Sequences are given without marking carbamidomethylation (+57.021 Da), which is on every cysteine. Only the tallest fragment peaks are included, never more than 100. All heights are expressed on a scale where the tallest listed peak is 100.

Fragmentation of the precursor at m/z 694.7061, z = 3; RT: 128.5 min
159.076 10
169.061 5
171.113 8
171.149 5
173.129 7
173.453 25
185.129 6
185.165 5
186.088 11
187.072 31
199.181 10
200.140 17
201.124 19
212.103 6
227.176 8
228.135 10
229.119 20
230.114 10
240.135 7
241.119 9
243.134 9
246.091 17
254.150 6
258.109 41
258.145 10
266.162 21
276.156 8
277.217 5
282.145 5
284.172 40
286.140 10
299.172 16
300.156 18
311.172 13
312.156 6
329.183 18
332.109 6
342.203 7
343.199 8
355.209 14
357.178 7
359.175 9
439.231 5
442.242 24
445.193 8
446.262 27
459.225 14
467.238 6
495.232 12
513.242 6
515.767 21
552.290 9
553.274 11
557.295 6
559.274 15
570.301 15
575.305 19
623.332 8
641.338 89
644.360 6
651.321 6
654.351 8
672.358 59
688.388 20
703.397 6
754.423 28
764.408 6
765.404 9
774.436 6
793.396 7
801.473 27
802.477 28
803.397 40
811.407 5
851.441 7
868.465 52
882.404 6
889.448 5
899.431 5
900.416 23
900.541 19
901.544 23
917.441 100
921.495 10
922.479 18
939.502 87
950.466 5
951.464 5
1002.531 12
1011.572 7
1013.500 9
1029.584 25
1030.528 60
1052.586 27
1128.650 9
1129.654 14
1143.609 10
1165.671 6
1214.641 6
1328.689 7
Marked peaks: 284.172 (y2), 355.209 (y3), 442.242 (y4), 570.301 (y5), 641.338 (y6), 754.423 (y7), 868.465 (y8), 939.502 (y9), 1052.586 (y10), 1165.671 (y11), 343.199 (b3), 559.274 (b5), 672.358 (b6), 803.397 (b7), 917.441 (b8), 459.225 (b8 2+), 1030.528 (b9), 515.767 (b9 2+), 1143.609 (b10), 1214.641 (b11), 1328.689 (b12), 266.162 (y2-H2O), 552.290 (y5-H2O), 553.274 (y5-NH3), 623.332 (y6-H2O), 851.441 (y8-NH3), 921.495 (y9-H2O), 922.479 (y9-NH3), 654.351 (b6-H2O), 899.431 (b8-H2O), 900.416 (b8-NH3), 1013.500 (b9-NH3), 644.360 (a6), 889.448 (a8), 1002.531 (a9), 159.076 (internal-SA), 185.129 (internal-LA), 186.088 (internal-AN), 199.181 (internal-LL-CO), 200.140 (internal-NL-CO), 227.176 (internal-LL), 228.135 (internal-NL), 243.134 (internal-EI), 246.091 (internal-MN), 299.172 (internal-LAN), 332.109 (internal-DSE), 359.175 (internal-IMN), 445.193 (internal-DSEI)
Suggested sequence: KVDSEIMNLLANIAQSAHK
Assignment confidence: 0.99
Molecular formula: C89H152N26O29S
Theoretical neutral mass: 2081.0939 Da
Error: +1.2 ppm
Intensity explained: 62%
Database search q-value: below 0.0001
Taxon: Fusobacterium nucleatum

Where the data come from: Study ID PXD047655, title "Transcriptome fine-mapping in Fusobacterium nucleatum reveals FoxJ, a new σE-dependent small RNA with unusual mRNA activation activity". The material is from Fusobacterium nucleatum subsp. nucleatum ATCC 23726. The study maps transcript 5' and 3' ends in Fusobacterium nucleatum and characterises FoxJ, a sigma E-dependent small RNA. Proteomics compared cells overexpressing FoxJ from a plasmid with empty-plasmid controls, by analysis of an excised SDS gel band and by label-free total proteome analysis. Conditions of this sample: strain: ATCC 23726; material: cells; genome: NZ_CP028109.1. Cleavage enzyme: trypsin. The spectra come from Orbitrap Fusion, and fragmentation was by HCD.